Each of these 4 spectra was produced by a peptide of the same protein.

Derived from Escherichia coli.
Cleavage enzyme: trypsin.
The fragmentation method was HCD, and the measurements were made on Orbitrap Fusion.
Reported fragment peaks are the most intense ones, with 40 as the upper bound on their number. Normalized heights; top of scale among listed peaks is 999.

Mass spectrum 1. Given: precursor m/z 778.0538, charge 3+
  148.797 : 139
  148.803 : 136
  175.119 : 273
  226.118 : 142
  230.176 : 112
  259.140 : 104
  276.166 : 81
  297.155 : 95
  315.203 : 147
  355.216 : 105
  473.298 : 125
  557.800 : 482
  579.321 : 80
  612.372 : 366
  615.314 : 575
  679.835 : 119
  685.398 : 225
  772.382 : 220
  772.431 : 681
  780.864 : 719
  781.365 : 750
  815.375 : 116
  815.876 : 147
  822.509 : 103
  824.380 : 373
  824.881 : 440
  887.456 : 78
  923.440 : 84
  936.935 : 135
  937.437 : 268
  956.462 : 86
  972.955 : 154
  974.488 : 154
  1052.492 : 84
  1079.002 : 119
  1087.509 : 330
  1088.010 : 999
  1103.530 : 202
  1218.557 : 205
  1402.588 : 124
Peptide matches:
  [TMT6plex]-SGVRPLC[Carbamidomethyl]DDESDSPQAITR (very high, 99%)
Peak assignments:
175.119 → y1
276.166 → y2
685.398 → y6
772.431 → y7
887.456 → y8
974.488 → y9
1103.530 → y10
1218.557 → y11
473.298 → b3
315.203 → b4++
557.800 → b8++
615.314 → b9++
679.835 → b10++
780.864 → b12++
824.380 → b13++
936.935 → b15++
259.140 → y2-NH3
612.372 → b4-NH3
355.216 → b5-NH3++
822.509 → b6-NH3
815.375 → b13-H2O++
815.876 → b13-NH3++
772.382 → precursor-NH3+++
226.118 → internal PQ
297.155 → internal PQA
781.365 → b12++ iso1
824.881 → b13++ iso1
937.437 → b15++ iso1

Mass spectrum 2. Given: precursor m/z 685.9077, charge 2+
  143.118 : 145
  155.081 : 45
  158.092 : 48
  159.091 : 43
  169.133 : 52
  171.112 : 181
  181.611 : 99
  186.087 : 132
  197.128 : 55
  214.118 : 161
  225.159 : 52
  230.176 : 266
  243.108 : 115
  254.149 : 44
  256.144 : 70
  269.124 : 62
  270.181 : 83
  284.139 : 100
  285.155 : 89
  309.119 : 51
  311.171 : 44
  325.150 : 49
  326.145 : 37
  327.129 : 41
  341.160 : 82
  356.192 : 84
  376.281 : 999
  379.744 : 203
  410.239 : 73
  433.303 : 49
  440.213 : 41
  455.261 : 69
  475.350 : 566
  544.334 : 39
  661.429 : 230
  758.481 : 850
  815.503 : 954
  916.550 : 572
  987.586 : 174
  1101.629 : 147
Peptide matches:
  GLVNATGPWVK[TMT6plex] (very high, 99%)
Peak assignments:
376.281 → y1
475.350 → y2
661.429 → y3
758.481 → y4
815.503 → y5
916.550 → y6
987.586 → y7
1101.629 → y8
171.112 → b2
270.181 → b3
455.261 → b5
143.118 → a2
155.081 → internal GP
158.092 → internal NA-CO
186.087 → internal NA
214.118 → internal VN
256.144 → internal PW-CO
284.139 → internal PW
285.155 → internal VNA
341.160 → internal GPW
159.091 → W immonium

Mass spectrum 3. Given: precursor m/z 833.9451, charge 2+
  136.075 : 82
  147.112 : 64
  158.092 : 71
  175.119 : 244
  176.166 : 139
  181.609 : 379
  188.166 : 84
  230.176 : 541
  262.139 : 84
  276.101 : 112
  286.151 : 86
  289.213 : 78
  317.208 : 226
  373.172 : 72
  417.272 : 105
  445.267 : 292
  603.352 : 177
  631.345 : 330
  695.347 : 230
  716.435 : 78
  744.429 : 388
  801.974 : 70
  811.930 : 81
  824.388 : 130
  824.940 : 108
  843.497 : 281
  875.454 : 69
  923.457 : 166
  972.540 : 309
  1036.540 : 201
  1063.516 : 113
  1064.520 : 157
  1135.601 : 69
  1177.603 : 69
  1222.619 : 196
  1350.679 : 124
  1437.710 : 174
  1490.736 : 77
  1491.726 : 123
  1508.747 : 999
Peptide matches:
  [TMT6plex]-SQWLVEYTQQR (very high, 99%)
Peak assignments:
175.119 → y1
695.347 → y5
824.388 → y6
923.457 → y7
1036.540 → y8
1222.619 → y9
1350.679 → y10
317.208 → b1
445.267 → b2
631.345 → b3
744.429 → b4
843.497 → b5
972.540 → b6
1135.601 → b7
158.092 → y1-NH3
286.151 → y2-NH3
417.272 → a2
603.352 → a3
716.435 → a4
824.940 → precursor-H2O++
136.075 → Y immonium

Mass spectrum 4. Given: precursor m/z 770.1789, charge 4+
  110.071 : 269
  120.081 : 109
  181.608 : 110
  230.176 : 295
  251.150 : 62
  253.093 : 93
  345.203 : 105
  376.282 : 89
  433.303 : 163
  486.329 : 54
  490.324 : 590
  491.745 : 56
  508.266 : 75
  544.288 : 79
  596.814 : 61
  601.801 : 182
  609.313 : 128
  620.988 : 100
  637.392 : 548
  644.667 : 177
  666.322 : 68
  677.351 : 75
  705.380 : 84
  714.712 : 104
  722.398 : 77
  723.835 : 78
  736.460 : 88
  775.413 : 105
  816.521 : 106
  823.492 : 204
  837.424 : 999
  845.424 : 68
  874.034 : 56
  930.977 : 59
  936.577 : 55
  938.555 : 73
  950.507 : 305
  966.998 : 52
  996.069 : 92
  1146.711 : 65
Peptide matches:
  [TMT6plex]-DYTLDIHDEN[Deamidated]GK[TMT6plex]APLLSVFGGK[TMT6plex] (very high, 99%)
Peak assignments:
376.282 → y1
433.303 → y2
490.324 → y3
637.392 → y4
736.460 → y5
823.492 → y6
936.577 → y7
1146.711 → y9
816.521 → y12++
874.034 → y13++
938.555 → y14++
996.069 → y15++
345.203 → b1
508.266 → b2
609.313 → b3
722.398 → b4
837.424 → b5
950.507 → b6
544.288 → b7++
601.801 → b8++
666.322 → b9++
723.835 → b10++
930.977 → b12++
620.988 → b12+++
644.667 → b13+++
714.712 → b15+++
251.150 → internal IH
253.093 → internal HD
486.329 → internal GK[TMT6plex]A
110.071 → H immonium
120.081 → F immonium

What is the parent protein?
Aerobic glycerol-3-phosphate dehydrogenase (glpD, P13035).

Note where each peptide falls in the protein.
GLVNATGPWVK (201-211), SGVRPLCDDESDSPQAITR (314-332), DYTLDIHDENGKAPLLSVFGGK (333-354), SQWLVEYTQQR (486-496).

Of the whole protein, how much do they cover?
13% of the protein: 63 of 501 residues.